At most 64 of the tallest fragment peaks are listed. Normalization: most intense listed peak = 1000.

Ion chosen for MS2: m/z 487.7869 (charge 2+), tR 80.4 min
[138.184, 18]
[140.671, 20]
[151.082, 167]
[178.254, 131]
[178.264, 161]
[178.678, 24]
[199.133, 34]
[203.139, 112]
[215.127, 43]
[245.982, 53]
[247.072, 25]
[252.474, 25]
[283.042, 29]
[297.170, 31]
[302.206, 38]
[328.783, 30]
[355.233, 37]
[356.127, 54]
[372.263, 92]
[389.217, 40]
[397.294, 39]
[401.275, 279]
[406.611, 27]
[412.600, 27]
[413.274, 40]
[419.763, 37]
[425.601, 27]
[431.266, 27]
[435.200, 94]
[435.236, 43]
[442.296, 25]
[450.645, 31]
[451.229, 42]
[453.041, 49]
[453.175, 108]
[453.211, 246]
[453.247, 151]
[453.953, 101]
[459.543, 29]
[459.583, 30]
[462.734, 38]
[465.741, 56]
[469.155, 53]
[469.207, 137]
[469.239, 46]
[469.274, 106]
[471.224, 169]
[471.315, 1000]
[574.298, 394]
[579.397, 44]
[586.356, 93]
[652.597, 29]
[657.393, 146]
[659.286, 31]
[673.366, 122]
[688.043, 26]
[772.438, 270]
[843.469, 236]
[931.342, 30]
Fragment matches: 203.139: y2, 302.206: y3, 401.275: y4, 586.356: y6, 657.393: y7, 389.217: b4, 574.298: b6, 673.366: b7, 772.438: b8, 843.469: b9
Candidates, best first:
1. GLFAGQVVAL | 0.99
Precursor error: -0.4 ppm | Intensity explained: 31% | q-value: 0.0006 | Protein match: Sodium/potassium/calcium exchanger 3 (SLC24A3, Q9HC58)

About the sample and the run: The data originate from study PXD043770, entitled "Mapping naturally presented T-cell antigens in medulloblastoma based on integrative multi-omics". The sample under study is from Homo sapiens. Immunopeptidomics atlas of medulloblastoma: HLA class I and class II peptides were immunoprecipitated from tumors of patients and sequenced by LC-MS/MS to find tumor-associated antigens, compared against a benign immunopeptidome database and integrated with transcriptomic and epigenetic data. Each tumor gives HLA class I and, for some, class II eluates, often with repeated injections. Experimental condition: material: brain tumor tissue; clinical group: medulloblastoma; extract: HLA class I immunoprecipitation (W6/32). The analysis was done without digesting the sample with a protease. How were the spectra acquired? On Orbitrap Fusion Lumos, using CID.